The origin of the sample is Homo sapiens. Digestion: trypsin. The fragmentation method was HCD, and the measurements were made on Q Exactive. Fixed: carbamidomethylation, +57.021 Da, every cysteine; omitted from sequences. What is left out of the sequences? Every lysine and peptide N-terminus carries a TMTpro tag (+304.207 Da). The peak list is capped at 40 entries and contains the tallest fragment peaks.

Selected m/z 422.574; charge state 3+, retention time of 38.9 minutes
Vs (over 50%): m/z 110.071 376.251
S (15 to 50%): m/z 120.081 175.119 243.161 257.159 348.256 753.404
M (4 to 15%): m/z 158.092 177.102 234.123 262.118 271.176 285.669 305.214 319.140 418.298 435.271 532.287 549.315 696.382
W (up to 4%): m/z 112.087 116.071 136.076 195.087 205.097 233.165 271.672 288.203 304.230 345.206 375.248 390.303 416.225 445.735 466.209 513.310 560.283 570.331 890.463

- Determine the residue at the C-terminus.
  Arginine, symbol R.

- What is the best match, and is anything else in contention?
  AHGFNFIR (confident)

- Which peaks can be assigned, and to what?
  - 110.07: imm H
- 376.25: b1
- 120.08: imm F
- 753.40: y6
- 175.12: y1
- 257.16: b2²⁺
- 348.26: a1
- 305.21: tag ion
- 549.32: y4
- 285.67: b3²⁺
- 262.12: internal-FN
- 177.10: internal-GF-CO
- 234.12: internal-FN-CO
- 696.38: y5
- 319.14: internal-GFN
- 271.18: y2-NH3
- 435.27: y3
- 158.09: y1-NH3
- 532.29: y4-NH3
- 288.20: y2
- 205.10: internal-GF
- 195.09: internal-HG
- 890.46: y7
- 513.31: b2
- 445.74: y7²⁺
- 416.23: b5²⁺
- 112.09: imm R-NH3
- 570.33: b3
- 466.21: internal-GFNF

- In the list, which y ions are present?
  y1, y2, y3, y4, y5, y6 and y7.

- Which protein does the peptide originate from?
  Cytosolic purine 5'-nucleotidase (NT5C2, P49902), residues 122 to 129.

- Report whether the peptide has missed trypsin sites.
  None were missed.